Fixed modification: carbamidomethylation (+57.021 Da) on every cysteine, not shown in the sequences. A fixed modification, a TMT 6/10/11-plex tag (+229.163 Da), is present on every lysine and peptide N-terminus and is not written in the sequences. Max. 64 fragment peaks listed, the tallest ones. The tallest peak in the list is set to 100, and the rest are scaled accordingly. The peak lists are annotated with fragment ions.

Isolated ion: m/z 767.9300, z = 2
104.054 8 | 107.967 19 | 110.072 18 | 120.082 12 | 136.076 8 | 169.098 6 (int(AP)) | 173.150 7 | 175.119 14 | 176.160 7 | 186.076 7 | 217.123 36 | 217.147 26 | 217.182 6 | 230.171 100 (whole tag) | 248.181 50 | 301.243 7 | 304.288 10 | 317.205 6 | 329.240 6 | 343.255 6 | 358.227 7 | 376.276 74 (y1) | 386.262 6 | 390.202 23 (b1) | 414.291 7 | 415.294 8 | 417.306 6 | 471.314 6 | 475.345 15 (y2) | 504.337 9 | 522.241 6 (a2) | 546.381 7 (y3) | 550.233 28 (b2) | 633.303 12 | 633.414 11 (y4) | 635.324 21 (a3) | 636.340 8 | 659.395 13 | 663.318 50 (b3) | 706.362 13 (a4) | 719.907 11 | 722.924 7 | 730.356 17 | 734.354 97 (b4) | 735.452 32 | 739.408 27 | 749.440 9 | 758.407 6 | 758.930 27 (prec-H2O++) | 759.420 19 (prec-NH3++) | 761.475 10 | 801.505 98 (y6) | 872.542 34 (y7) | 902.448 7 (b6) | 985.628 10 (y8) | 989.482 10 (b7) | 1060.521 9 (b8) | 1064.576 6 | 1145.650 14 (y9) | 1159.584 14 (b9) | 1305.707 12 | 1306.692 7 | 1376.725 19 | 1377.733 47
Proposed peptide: CCLAPASAVK, 0.99
Modifications: only the fixed ones | Calculated monoisotopic mass: 1533.8413 Da | Share of listed intensity explained: 56% | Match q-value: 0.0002 | Protein: Threonine synthase-like 2 (Thnsl2, Q5M7T9) | Taxon: Rattus norvegicus | Residues the ladder does not order: P5-A6

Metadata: The sample is from Rattus norvegicus. Recorded for this sample: material: adenohypophysis; multiplexed conditions: negative control and GnRH (gonadorelin) treated. The enzyme used for digestion was trypsin. Fragment spectra were generated by HCD and measured on Q Exactive HF.